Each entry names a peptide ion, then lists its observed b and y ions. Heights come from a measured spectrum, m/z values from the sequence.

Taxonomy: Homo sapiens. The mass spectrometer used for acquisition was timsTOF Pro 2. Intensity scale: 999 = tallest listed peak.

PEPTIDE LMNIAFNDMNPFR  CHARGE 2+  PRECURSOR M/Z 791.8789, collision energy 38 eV
245.132:469 (b2);359.175:999 (b3);419.240:853 (y3);533.283:822 (y4);543.296:915 (b5);664.324:577 (y5);779.350:815 (y6);893.393:922 (y7);1040.462:261 (y8);1111.499:500 (y9);
1224.583:607 (y10);1338.626:338 (y11)

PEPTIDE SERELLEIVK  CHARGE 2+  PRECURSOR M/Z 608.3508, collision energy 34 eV
359.265:486 (y3);488.308:809 (y4);502.226:307 (b4);601.392:999 (y5);728.394:737 (b6);843.519:681 (y7);857.436:519 (b7);970.520:246 (b8);1069.589:469 (b9)

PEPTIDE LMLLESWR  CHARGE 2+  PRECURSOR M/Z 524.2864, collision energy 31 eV
448.230:806 (y3);577.273:715 (y4);690.357:917 (y5);803.441:486 (y6);934.482:999 (y7)

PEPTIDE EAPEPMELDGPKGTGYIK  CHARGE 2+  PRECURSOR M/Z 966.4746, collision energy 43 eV
480.282:434 (y4);638.351:197 (y6);863.499:677 (y8);920.520:388 (y9);1012.429:579 (b9);1035.547:999 (y10)

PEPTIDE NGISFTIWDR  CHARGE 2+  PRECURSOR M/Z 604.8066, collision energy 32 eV
285.156:999 (b3);476.225:252 (y3);589.309:267 (y4);620.304:647 (b6);690.357:376 (y5);837.425:604 (y6);924.457:856 (y7);1037.542:35 (y8);1094.563:554 (y9)

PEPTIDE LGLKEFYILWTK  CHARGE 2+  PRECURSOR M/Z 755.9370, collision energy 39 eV
248.160:288 (y2);412.292:529 (b4);434.240:999 (y3);541.334:391 (b5);547.324:429 (y4);660.408:291 (y5);688.403:592 (b6);823.471:266 (y6);851.466:391 (b7);964.550:626 (b8);
970.540:182 (y7);1077.634:232 (b9);1099.582:388 (y8);1227.677:294 (y9);1263.714:241 (b10);1364.761:225 (b11);1397.783:210 (y11)

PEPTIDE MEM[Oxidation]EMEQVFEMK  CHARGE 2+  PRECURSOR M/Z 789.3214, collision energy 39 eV
278.153:999 (y2);407.196:666 (y3);408.126:672 (b3);537.168:805 (b4);554.264:406 (y4);653.333:848 (y5);668.209:969 (b5);781.391:527 (y6);797.251:200 (b6);910.434:951 (y7);
925.310:623 (b7);1024.378:327 (b8);1041.474:690 (y8);1170.517:515 (y9);1171.447:375 (b9);1317.552:351 (y10)

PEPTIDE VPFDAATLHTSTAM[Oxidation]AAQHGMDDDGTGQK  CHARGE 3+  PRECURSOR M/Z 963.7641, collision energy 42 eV
490.262:558 (y5);601.298:670 (b6);702.346:480 (b7);815.430:374 (b8);835.343:681 (y8);1037.931:653 (y20²⁺);1180.516:524 (y23²⁺);1273.548:999 (y25²⁺);1347.082:519 (y26²⁺);1601.763:670 (b16)

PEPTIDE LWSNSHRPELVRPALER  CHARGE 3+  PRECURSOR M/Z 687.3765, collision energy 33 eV
477.298:689 (y8²⁺);488.283:403 (y4);554.270:771 (b9²⁺);585.336:999 (y5);590.346:707 (y10²⁺);736.926:479 (y12²⁺);780.442:625 (y13²⁺);881.438:614 (b7);943.505:759 (b16²⁺)

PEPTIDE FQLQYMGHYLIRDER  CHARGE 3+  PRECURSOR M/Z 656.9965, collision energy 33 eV
276.134:520 (b2);304.162:289 (y2);389.218:515 (b3);517.277:319 (b4);579.804:332 (y9²⁺);645.325:302 (y10²⁺);680.340:319 (b5);726.856:732 (y11²⁺);790.886:653 (y12²⁺);833.414:280 (b13²⁺);
847.428:999 (y13²⁺);911.457:207 (y14²⁺);1281.609:278 (b10);1289.642:220 (y10)

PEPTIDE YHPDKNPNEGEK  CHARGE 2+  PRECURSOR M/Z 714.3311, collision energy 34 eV
301.130:999 (b2);641.304:125 (b5);673.315:639 (y6);787.358:317 (y7);966.443:183 (b8);1095.485:303 (b9);1127.533:658 (y10)

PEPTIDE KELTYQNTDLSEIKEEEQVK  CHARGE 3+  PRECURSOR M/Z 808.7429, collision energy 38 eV
371.229:681 (b3);374.240:880 (y3);472.277:648 (b4);503.282:827 (y4);547.262:939 (b9²⁺);566.298:774 (y9²⁺);632.325:761 (y5);666.356:628 (y11²⁺);761.368:503 (y6);768.383:715 (b13²⁺);
774.394:999 (y13²⁺);877.441:622 (b7);889.463:185 (y7);895.444:522 (y15²⁺);976.976:622 (y16²⁺);1002.547:377 (y8);1027.500:695 (y17²⁺);1084.042:430 (y18²⁺);1093.516:331 (b9);1139.558:556 (b19²⁺);
1148.563:873 (y19²⁺);1218.621:734 (y10);1422.675:556 (b12)